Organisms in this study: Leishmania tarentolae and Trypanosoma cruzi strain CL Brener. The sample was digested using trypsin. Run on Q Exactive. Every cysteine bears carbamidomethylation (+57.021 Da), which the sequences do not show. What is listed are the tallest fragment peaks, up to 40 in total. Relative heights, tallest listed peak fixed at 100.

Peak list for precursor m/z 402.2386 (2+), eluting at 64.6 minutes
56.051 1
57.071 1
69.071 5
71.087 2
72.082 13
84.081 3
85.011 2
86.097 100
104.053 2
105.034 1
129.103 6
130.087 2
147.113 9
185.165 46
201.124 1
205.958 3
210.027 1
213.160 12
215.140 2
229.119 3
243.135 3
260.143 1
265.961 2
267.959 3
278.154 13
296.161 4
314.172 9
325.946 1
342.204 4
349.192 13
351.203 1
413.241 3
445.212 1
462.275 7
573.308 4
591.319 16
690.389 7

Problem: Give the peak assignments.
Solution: y1 +K at 147.113, y2 +M at 278.154, y3 +A at 349.192, y4 +I at 462.275, y5 +E at 591.319, y5^2 at 296.161, y6 +V at 690.389, b2 +IV at 213.160, b3 +E at 342.204, y1-H2O at 129.103, y1-NH3 at 130.087, y2-H2O at 260.143, y5-H2O at 573.308, a2 at 185.165, internal VE-CO at 201.124, internal EI-CO at 215.140, internal VE at 229.119, internal EI at 243.135, internal EIA at 314.172, internal VEIA at 413.241, internal EIAM at 445.212, Imm-V at 72.082, Imm-K-NH3 at 84.081, Imm-L/I at 86.097, Imm-M at 104.053

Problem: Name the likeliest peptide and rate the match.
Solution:
1) IVEIAMK | 0.99

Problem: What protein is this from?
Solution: Eukaryotic translation initiation factor 3 subunit a (Tc00.1047053508919.140, Q4DL69, Trypanosoma cruzi), residues 91 to 97.

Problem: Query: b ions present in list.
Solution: b2 and b3.